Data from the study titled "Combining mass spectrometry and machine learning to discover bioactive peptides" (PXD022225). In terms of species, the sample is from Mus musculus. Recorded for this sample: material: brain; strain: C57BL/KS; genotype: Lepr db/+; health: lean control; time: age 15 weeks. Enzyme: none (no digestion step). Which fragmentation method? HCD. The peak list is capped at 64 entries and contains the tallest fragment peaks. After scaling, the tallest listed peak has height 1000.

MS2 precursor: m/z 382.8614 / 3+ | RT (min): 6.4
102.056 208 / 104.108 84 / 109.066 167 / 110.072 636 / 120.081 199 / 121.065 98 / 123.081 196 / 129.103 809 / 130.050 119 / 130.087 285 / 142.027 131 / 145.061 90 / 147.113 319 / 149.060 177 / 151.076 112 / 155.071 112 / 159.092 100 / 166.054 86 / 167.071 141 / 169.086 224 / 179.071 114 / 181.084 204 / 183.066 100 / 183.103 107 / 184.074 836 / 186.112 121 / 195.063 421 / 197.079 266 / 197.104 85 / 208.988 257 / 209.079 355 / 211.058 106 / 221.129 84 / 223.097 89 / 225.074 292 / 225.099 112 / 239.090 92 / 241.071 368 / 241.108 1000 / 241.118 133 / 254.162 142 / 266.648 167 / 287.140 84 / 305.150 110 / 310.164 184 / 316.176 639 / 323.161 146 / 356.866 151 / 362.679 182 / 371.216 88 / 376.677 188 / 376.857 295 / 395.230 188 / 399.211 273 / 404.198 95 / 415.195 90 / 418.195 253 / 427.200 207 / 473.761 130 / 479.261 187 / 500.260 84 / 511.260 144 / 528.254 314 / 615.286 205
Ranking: {"GRGGAESHTFK": "99%"}
Modifications: none | Chemical formula: C48H75N17O16 | Monoisotopic mass: 1145.5578 Da | Precursor mass error: +4.0 ppm | Bond coverage: 6 of 10 | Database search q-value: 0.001 | Protein: Cysteine-rich protein 1 (Crip1, P63254) | Organism: Mus musculus
Fragment matches:
- immonium E, 102.056
- immonium H, 110.072
- immonium F, 120.081
- y1-H2O, 129.103
- y1-NH3, 130.087
- y1, 147.113
- b2-NH3, 197.104
- y4 2+, 266.648
- y5 2+, 310.164
- a5, 371.216
- b8 2+, 376.677
- prec-H2O 3+, 376.857
- y3, 395.230
- b5, 399.211
- b9-H2O 2+, 418.195
- b9 2+, 427.200
- a6, 500.260
- b6, 528.254
- b7, 615.286